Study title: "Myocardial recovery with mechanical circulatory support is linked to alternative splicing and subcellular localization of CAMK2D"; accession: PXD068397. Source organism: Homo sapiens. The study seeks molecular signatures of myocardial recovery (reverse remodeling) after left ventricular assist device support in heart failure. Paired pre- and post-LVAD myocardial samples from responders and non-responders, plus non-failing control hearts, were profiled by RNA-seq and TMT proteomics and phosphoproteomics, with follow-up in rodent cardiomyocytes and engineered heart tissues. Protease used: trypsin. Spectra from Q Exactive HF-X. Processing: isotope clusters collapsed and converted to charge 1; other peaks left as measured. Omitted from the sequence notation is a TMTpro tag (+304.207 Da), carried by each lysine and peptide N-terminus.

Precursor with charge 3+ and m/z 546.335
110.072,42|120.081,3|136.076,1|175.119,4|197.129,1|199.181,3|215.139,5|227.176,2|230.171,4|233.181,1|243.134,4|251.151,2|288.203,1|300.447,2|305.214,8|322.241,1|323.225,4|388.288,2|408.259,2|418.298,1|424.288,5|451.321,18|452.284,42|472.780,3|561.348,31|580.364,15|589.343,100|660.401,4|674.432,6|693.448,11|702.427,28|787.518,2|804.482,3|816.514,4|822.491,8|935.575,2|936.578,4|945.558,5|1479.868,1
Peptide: FHLLELEK
How sure: very strong
Other candidates: none found
Mods: only the fixed ones
Theoretical neutral mass: 1635.9845 Da
Bonds covered: 7 of 7
Residues the ladder does not order: none
Labelled peaks: 451.321 (y1), 580.364 (y2), 693.448 (y3), 822.491 (y4), 935.575 (y5), 452.284 (b1), 589.343 (b2), 702.427 (b3), 408.259 (b4++), 472.780 (b5++), 804.482 (y4-H2O), 424.288 (a1), 561.348 (a2), 674.432 (a3), 199.181 (int LL-CO), 215.139 (int LE-CO), 227.176 (int LL), 243.134 (int LE), 251.151 (int HL), 110.072 (H immonium), 120.081 (F immonium), 305.214 (cleaved tag)